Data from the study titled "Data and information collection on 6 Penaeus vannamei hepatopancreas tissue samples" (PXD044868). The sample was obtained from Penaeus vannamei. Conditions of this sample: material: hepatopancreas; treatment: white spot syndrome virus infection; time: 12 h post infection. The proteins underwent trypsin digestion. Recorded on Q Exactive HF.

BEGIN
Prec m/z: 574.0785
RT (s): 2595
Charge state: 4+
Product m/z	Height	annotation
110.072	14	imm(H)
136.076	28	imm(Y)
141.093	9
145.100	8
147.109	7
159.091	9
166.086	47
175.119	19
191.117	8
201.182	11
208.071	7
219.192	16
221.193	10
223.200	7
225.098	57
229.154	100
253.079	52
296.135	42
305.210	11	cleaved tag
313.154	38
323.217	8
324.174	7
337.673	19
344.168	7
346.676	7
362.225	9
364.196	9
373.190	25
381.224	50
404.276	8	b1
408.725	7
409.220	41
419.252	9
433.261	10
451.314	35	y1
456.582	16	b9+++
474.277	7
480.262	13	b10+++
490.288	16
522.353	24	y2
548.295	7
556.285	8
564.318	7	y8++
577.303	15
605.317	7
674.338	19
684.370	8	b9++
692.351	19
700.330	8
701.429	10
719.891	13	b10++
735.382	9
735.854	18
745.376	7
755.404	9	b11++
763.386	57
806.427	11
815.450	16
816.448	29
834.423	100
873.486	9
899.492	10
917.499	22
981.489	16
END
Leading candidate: [iTRAQ8plex]-VLHFLDHSNAAYVAK[iTRAQ8plex] - fairly confident, 90%
Modified residues: an iTRAQ 8-plex tag on the N-terminus and an iTRAQ 8-plex tag on K15
Theoretical neutral mass: 2292.2840 Da
Precursor error: +0.4 ppm
Explained intensity: 15%
Cleavages seen: 7 of 14
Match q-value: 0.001
Protein's organism: Penaeus vannamei
Order not fixed by the main ion series: L2-H7, S8-N9, Y12-V13